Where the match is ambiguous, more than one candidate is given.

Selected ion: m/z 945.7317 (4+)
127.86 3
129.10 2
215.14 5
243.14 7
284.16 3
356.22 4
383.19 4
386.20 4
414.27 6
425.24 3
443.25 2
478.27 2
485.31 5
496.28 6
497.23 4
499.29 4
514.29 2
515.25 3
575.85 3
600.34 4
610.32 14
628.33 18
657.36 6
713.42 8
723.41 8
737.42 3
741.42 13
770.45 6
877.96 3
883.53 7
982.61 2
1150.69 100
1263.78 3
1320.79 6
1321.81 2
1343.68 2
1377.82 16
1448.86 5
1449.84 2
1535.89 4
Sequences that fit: {"STIVMYWNKEAFKAAGLDPDKAPANWQELVAMGK": "60%", "DAVTQILGAPADFAQMMADEAITQLLDLM[Oxidation]RSEGIK isolated at M+1": "10%", "something else": "30%"}
Another sequence also explains some of the peaks.
Observed mass: 3778.898 Da
Peak assignments (first sequence):
y12: 1343.68
y16^2+: 877.96
y1-H2O: 129.10
b3-H2O: 284.16
Further peaks fit a co-eluting peptide: EILSAGGIPAVIIGDAPGIK, 2+, precursor 946.06. Ions: b2 243.14, b3 356.22, y4 414.27, b4 443.25, y5 485.31, b5 514.29, y6 600.34, b7 628.33, y7 657.36, b8 741.42, y8 770.45, y12 1150.69, y14 1320.79, y15 1377.82, y17 1535.89

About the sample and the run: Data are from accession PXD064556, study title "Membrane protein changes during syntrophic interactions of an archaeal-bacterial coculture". Organisms in this study: Nitratidesulfovibrio vulgaris str. Hildenborough and Methanococcus maripaludis S2. Recorded for this sample: material: whole cells; medium: CCMA medium, anaerobic, 37 °C; time: stationary phase. Proteolysis was carried out with trypsin. Fragmentation was carried out by HCD, with Orbitrap Exploris 480 as the instrument.